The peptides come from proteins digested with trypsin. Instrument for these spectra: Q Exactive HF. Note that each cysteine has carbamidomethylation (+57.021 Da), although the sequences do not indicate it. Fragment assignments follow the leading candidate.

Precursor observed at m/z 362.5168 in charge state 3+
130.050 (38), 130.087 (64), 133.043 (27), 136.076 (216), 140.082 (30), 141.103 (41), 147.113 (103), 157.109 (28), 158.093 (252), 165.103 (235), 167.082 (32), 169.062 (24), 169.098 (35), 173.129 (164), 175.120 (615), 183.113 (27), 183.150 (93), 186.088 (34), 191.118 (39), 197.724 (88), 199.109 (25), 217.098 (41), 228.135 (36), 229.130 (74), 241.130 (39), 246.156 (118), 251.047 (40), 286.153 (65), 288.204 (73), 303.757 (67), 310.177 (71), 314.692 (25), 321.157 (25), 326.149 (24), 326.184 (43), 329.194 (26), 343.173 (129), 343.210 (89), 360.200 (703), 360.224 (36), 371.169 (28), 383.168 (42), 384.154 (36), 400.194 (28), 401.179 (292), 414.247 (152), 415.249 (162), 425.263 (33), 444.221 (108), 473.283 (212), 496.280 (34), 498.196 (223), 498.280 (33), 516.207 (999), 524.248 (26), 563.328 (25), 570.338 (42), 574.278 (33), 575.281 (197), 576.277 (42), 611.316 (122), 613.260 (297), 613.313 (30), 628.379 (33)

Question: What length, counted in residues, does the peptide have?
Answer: 9 amino acid residues.

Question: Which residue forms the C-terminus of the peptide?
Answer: Arginine [R].

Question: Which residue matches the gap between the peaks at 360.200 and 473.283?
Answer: That is a gap of 113.083, so it matches leucine or isoleucine (L/I) (residue mass 113.084).

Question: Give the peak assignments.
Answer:
m/z 175.120: y1 +R
m/z 246.156: y2 +A
m/z 360.200: y3 +N
m/z 473.283: y4 +L
m/z 570.338: y5 +P
m/z 286.153: b2 +RE
m/z 401.179: b3 +D
m/z 516.207: b4 +D
m/z 613.260: b5 +P
m/z 157.109: y1-18
m/z 158.093: y1-17
m/z 229.130: y2-17
m/z 343.173: y3-17
m/z 383.168: b3-18
m/z 384.154: b3-17
m/z 498.196: b4-18
m/z 186.088: int NA
m/z 228.135: int LN

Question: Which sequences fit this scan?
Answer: REDDPLNAR
Certainty: 0.99

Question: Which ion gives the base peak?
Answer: The peak at m/z 516.207 comes from b4, that is, the first 4 residues (REDD), charge 1+.

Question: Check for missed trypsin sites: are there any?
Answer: n = 1; after R1.

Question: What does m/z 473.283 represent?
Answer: That peak, m/z 473.283, is y4: the last 4 residues (LNAR), charge 1+.

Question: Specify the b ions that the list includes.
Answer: b2, b3, b4 and b5.